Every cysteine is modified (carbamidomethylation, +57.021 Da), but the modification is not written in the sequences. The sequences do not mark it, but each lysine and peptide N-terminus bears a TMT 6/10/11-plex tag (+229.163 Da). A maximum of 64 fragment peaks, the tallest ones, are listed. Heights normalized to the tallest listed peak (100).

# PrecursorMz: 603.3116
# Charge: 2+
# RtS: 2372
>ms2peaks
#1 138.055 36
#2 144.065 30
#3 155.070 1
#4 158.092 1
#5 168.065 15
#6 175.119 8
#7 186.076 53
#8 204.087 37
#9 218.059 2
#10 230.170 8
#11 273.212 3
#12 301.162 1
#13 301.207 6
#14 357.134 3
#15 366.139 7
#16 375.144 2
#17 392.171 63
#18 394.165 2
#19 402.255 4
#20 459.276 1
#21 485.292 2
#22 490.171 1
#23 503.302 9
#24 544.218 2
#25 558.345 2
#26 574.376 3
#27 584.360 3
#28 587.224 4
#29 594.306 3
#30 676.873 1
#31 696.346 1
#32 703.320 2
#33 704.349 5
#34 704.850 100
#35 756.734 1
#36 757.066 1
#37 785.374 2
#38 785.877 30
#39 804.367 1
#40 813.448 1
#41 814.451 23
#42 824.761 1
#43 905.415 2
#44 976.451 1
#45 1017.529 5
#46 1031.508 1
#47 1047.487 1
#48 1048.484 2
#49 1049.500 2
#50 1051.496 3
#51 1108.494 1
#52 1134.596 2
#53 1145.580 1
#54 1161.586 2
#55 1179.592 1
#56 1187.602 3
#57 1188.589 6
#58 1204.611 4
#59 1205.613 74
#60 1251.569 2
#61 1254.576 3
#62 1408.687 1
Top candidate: ATTVPDGCR
Confidence: 0.95
Mods: only the fixed ones; Elemental formula: C46[13C]4H85N14[15N]O17S; Precursor mass error: +1.1 ppm; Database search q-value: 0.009; Protein match: Retinoic acid-induced protein 3 (GPRC5A, Q8NFJ5); Location: 2-10; Neutral mass: 1204.609 Da; Residues whose order the peaks leave open: V4-D6, G7-C8
What each peak is:
158.092 y1-NH3
175.119 y1
230.170 cleaved tag
273.212 a1
301.207 b1
375.144 y3-NH3
392.171 y3
402.255 b2
485.292 b3-H2O
490.171 y4-NH3
503.302 b3
584.360 b4-H2O
587.224 y5-NH3
594.306 parent-H2O^2
703.320 y6
804.367 y7
814.451 b6
905.415 y8
1031.508 b8
1205.613 parent

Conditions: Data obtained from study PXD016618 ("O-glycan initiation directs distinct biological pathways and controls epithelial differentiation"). The analysed material came from Homo sapiens. Conditions of this sample: run type: fraction series; strain: HaCaT; material: keratinocyte cell line; extract: Jacalin lectin enriched desialylated O-glycopeptides; method: TMT10plex, Orbitrap Fusion, HCD/ETD; mixed conditions: wild type, GALNT1 knockout, GALNT2 knockout, GALNT3 knockout (three clones each); fraction: high pH fraction 2. Protease: trypsin.